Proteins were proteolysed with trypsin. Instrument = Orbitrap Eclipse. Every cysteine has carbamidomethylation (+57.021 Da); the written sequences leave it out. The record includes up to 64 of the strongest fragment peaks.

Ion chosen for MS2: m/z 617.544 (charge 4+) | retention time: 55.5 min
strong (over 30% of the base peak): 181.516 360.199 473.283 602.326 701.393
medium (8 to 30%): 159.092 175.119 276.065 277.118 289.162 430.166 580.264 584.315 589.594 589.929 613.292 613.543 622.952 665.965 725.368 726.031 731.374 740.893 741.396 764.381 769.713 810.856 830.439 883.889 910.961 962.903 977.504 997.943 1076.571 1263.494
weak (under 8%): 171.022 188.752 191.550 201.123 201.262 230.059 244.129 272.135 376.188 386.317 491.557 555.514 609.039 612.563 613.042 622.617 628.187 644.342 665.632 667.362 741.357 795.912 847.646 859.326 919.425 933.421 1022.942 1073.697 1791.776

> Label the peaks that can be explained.
y1 at 175.119, y2 at 289.162, y3 at 360.199, y4 at 473.283, y5 at 602.326, y6 at 701.393, y7 at 830.439, y8 at 977.504, y9 at 1076.571, y11(2+) at 667.362, y12(2+) at 740.893, y15(2+) at 910.961, y18(3+) at 731.374, y19(3+) at 769.713, b2 at 276.065, b7 at 859.326, b7(2+) at 430.166, b10 at 1263.494, b14(2+) at 883.889, b14(3+) at 589.594, b15(2+) at 933.421, b15(3+) at 622.617, b16(2+) at 997.943, b16(3+) at 665.632, y2-NH3 at 272.135, y5-H2O at 584.315, y13-H2O(2+) at 795.912, b13-NH3(2+) at 810.856, prec-H2O(4+) at 613.042, prec-NH3(4+) at 613.292, internal DK at 244.129, internal FE at 277.118, internal VFE at 376.188, b14(3+) 13C at 589.929, prec-NH3(4+) 13C at 613.543, b15(3+) 13C at 622.952, b16(3+) 13C at 665.965, y12(2+) 13C at 741.396

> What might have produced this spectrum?
CDQDKPDQFEKVFEVELANR
Confidence: very strong

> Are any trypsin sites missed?
After K11; 1 in total.